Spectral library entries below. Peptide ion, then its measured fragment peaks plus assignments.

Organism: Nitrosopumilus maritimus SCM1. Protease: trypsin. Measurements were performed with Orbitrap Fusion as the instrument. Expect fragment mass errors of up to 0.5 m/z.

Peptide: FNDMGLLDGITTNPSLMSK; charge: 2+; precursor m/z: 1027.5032
(199.2, 14);(227.1, 29);(234.2, 19) y2 or a2;(262.1, 16) b2;(302.2, 12);
(365.2, 21) y3;(377.2, 78) b3;(378.2, 12) b3 M+1;(401.2, 14);(478.3, 15) y4;
(496.3, 13);(514.2, 14);(548.3, 12) b5-17;(565.3, 14) b5 or y5;(585.4, 12);
(633.3, 22);(661.3, 19) b6-17;(662.4, 100) y6;(663.4, 31) y6 M+1;(678.3, 20) b6;
(679.3, 12) b6 M+1;(774.4, 14) b7-17;(776.4, 27) y7;(777.5, 14) y7 M+1;(877.5, 23) y8;
(878.5, 12);(978.5, 76) y9;(979.5, 44) y9 M+1;(1091.6, 14) y10;(1148.6, 62) y11;
(1149.6, 46) y11 M+1;(1263.7, 88) y12;(1264.7, 68) y12 M+1;(1265.6, 26);(1376.8, 60) y13;
(1377.8, 64) y13 M+1;(1490.9, 13);(1546.9, 20) y15;(1547.8, 29);(1548.8, 17)
Reliability: 0.99